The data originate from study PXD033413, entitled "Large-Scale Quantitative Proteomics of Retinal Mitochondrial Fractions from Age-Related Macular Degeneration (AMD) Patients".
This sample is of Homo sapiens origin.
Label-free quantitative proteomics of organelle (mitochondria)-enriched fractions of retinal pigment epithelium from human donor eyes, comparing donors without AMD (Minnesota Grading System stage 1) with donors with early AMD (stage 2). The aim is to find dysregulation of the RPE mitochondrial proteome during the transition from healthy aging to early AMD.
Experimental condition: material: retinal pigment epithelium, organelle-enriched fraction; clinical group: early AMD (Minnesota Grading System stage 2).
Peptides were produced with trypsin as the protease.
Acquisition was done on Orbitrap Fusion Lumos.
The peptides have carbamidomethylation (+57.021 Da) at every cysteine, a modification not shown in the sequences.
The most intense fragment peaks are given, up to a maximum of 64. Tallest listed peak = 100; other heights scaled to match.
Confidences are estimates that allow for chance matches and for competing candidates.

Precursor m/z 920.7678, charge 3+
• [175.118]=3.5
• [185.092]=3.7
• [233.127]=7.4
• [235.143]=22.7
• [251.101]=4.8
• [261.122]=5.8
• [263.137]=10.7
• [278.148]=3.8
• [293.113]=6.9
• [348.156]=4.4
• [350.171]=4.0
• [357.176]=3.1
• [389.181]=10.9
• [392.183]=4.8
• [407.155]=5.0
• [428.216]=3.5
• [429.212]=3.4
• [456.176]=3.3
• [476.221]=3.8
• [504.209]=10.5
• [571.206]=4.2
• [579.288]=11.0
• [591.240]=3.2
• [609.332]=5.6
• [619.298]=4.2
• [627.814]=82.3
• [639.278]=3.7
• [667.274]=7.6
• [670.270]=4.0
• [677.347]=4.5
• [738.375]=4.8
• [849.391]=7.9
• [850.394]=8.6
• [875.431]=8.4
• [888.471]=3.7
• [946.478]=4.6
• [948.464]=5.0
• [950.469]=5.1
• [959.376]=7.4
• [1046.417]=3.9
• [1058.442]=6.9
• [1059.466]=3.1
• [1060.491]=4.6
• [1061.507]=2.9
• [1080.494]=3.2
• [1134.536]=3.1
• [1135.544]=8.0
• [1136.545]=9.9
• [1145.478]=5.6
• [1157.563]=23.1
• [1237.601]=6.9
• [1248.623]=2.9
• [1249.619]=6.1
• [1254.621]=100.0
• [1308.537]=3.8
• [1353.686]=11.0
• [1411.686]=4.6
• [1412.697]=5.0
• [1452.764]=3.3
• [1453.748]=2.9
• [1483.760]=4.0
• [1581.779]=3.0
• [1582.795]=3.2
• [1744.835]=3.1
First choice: VYSPYQDYYEVVPPNAHEATYVR
Match probability: 99%
Chemical formula: C128H178N30O39
Theoretical neutral mass: 2759.2867 Da
Error: -1.9 ppm
Backbone bonds with an ion: 13 of 22
Observed mass: 2759.282 Da
Stretches of unproven order: V1-Y2, P4-Y8, P14-N15, A19-V22
Peak assignments:
175.118  y1
609.332  y5
738.375  y6
875.431  y7
946.478  y8
1157.563  y10
579.288  y10++
1254.621  y11
627.814  y11++
1353.686  y12
677.347  y12++
1452.764  y13
1581.779  y14
1744.835  y15
263.137  b2
350.171  b3
1308.537  b10
1237.601  y11-NH3
619.298  y11-NH3++
429.212  b4-H2O
235.143  a2
185.092  internal SP
233.127  internal PY-CO
251.101  internal YS
261.122  internal PY
293.113  internal YE
348.156  internal YSP
389.181  internal PYQ
392.183  internal YEV
407.155  internal YQD
456.176  internal YYE
504.209  internal PYQD
571.206  internal DYYE
667.274  internal PYQDY
1582.795  y14 13C
Probably co-isolated: TPSAAYLWVGTGASEAEK/2 at m/z 919.45, with b4 357.176, b5 428.216, y9 849.391, y10 948.464, y11 1134.536